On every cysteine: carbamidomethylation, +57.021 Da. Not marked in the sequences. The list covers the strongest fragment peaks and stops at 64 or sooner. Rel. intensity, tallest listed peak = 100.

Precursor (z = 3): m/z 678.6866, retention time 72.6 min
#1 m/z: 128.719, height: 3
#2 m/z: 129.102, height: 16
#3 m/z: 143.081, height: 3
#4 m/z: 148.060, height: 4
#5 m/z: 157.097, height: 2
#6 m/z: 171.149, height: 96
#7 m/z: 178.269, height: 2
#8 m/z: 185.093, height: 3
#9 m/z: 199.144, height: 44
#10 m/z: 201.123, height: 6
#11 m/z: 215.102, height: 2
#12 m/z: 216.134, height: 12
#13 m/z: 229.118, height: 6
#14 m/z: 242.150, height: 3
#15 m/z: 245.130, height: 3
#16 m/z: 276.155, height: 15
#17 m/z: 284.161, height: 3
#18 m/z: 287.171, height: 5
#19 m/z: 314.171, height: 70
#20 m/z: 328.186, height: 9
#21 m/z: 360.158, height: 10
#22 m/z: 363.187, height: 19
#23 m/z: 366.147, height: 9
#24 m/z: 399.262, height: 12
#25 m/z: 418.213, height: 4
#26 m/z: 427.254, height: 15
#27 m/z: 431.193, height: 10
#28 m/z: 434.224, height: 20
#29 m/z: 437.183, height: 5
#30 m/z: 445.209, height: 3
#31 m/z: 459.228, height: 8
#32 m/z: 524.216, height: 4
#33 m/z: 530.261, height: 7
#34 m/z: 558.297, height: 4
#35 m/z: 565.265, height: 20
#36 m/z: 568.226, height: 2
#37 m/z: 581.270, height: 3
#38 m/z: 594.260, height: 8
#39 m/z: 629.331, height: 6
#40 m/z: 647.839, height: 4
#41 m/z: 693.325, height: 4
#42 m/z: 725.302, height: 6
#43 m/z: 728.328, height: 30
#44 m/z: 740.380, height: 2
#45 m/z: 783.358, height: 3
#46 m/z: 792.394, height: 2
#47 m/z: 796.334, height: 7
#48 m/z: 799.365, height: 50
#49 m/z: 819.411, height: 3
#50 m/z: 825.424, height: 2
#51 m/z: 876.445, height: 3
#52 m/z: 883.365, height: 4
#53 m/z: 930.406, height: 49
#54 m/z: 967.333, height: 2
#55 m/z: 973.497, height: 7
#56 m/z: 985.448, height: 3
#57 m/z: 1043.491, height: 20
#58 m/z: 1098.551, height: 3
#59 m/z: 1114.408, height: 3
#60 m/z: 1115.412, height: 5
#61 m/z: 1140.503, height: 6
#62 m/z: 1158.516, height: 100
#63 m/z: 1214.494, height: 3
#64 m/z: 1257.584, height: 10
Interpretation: SPVLLDDPVLCAMANKYK (confidence 0.90)
Chemical formula: C90H148N22O27S2
Calculated monoisotopic mass: 2033.0326 Da
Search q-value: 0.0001
Organism: Mus musculus
Peak assignments: 825.424 (y7), 985.448 (y8), 1098.551 (y9), 647.839 (y11++), 819.411 (y14++), 185.093 (b2), 284.161 (b3), 740.380 (b7), 129.102 (y1-H2O), 157.097 (a2)
Probably mixed in: VVDLMAYMASKE [z=2] - 148.060 (y1), 199.144 (b2), 276.155 (y2), 314.171 (b3), 363.187 (y3), 427.254 (b4), 434.224 (y4), 558.297 (b5), 565.265 (y5), 629.331 (b6), 728.328 (y6), 792.394 (b7), 799.365 (y7), 930.406 (y8), 1043.491 (y9), 1158.516 (y10), 1257.584 (y11)

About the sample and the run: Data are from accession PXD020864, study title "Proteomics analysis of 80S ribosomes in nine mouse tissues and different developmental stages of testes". The sample material stems from Mus musculus. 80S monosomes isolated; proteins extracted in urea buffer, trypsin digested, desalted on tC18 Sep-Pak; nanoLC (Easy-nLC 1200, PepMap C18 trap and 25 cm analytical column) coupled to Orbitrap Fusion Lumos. Sample conditions: material: liver; time: adult; extract: 80S ribosome (monosome) proteins. Enzyme: trypsin. Fragmentation by HCD; spectra measured on Orbitrap Fusion Lumos.